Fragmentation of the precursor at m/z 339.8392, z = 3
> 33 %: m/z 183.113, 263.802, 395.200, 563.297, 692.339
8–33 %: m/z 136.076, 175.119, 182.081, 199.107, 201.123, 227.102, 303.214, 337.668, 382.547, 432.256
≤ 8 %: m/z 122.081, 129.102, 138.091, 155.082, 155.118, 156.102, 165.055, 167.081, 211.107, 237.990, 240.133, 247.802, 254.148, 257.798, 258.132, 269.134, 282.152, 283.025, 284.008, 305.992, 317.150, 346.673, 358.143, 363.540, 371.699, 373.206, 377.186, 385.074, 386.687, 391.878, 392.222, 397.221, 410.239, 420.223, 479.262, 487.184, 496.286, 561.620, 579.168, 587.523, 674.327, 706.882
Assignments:
175.119 → y1 +R
303.214 → y2 +K
432.256 → y3 +E
563.297 → y4 +M
282.152 → y4^2+
692.339 → y5 +E
346.673 → y5^2+
395.200 → y6^2+ +P
263.802 → y6^3+
674.327 → y5-18
337.668 → y5-18^2+
386.687 → y6-17^2+
211.107 → b2-18
201.123 → a2
199.107 → int. PE-28
227.102 → int. PE
358.143 → int. PEM
487.184 → int. PEME
Call: EVPEMEKR
Match probability: 99%
Not ruled out: none close
Molecular formula: C42H72N12O15S | Monoisotopic mass: 1016.4961 Da | Precursor mass error: -0.3 ppm | Bonds covered: 6 of 7 | Protein: Proenkephalin-A (PENK, P01210) | Protein positions: 253-260 | Species: Homo sapiens | Precursor neutral mass: 1016.496 Da | Stretches of unproven order: E1-V2

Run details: The sample is from Homo sapiens. Proteolysis was carried out with trypsin. For these spectra the fragmentation method was HCD.